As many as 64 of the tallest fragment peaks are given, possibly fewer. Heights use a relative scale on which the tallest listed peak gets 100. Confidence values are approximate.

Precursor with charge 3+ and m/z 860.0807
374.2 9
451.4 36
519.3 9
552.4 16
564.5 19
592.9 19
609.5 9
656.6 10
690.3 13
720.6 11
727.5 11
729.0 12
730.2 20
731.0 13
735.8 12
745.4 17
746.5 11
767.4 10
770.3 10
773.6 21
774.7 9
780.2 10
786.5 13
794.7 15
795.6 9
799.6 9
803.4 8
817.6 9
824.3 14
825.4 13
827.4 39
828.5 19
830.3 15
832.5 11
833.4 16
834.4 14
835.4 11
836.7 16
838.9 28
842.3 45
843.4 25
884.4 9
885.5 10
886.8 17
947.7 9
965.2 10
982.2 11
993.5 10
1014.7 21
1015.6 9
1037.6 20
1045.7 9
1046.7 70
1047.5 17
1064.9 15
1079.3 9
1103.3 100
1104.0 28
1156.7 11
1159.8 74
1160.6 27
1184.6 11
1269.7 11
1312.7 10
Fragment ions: 374.2 = y3, 552.4 = b2, 827.4 = b4, 828.5 = b4 M+1, 982.2 = b13++, 1037.6 = b6, 1046.7 = b14++, 1103.3 = b15++, 1159.8 = b16++, 1184.6 = b7, 1312.7 = b8
Proposed peptide: (+304.21)-SC(+57.02)FQPLFQFEDMQEIIQN - 0.90
Modified residues: a TMTpro tag on the N-terminus and carbamidomethylation on C2; Calculated monoisotopic mass: 2577.2204 Da; Cleavages seen: 9 of 17; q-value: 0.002; Protein match: Protein NDRG2 (NDRG2, Q9UN36); Organism: Homo sapiens; Precursor neutral mass: 2577.220 Da; Stretches of unproven order: S1-C2, F3-Q4, P5-L6, F9-Q13, Q17-N18

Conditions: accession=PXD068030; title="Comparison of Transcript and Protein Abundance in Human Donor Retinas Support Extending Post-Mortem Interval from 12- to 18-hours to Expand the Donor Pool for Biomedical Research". In terms of species, the sample is from Homo sapiens. Retina punches were lysed in SDS/TEAB by bead beating and sonication, then S-Trap trypsin digested and TMTpro 16-plex labelled. The mixture was split into 20 online high-pH fractions, then run on low-pH 140-min RP LC on an Orbitrap Eclipse with SPS-MS3. Sample details: material: retina (macular punch inferior to fovea); mixed in multiplex: post-mortem interval 12 h and 18 h, 7 donors; fraction: high pH fraction 27% acetonitrile. The peptides result from digestion with trypsin. For these measurements the instrument was Orbitrap Eclipse and fragmentation was done by CID. Fragments were measured at unit resolution, so match them within 0.5 m/z.